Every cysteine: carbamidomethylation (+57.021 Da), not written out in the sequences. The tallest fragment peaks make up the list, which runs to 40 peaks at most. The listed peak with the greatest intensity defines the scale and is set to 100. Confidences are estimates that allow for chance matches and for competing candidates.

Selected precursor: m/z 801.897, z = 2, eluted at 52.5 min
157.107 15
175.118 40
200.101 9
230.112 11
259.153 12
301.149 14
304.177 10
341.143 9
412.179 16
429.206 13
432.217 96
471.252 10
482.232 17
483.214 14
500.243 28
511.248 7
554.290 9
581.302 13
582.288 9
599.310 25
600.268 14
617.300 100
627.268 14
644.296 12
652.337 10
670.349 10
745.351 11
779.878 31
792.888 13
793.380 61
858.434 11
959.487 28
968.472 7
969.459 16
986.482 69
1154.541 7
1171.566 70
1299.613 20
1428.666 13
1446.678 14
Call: RFPTDQLTPDQER
Chance of being right: 0.99
Other possibilities: none found
Calculated mass: 1601.7798 Da; Share of listed intensity explained: 72%; Bond coverage: 9 of 12; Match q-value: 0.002; Protein: Myeloperoxidase (MPO, P05164); Species: Homo sapiens; Measured neutral mass: 1601.779 Da; Peptide ends: one end was not made by the enzyme; Order not shown by the fragments: P3-D5, P9-D10
What each peak is:
y1+: 175.118
y3+: 432.217
y5+: 644.296
y8+: 986.482
y12+: 1446.678
b2+: 304.177
b5+: 617.300
b6+: 745.351
b7+: 858.434
b8+: 959.487
b10+: 1171.566
b11+: 1299.613
b12+: 1428.666
y1-H2O+: 157.107
y5-NH3+: 627.268
y8-H2O+: 968.472
y8-NH3+: 969.459
b5-NH3+: 600.268
b10-NH3+: 1154.541
parent-H2O++: 792.888
parent-NH3++: 793.380
internal-PDQ: 341.143

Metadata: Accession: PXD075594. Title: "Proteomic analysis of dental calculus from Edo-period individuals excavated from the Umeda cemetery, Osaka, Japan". The sample analysed here came from Homo sapiens. Recorded for this sample: material: dental calculus (archaeological). Proteins were proteolysed with trypsin. The instrument in this experiment was Q Exactive Plus; ions were fragmented by HCD.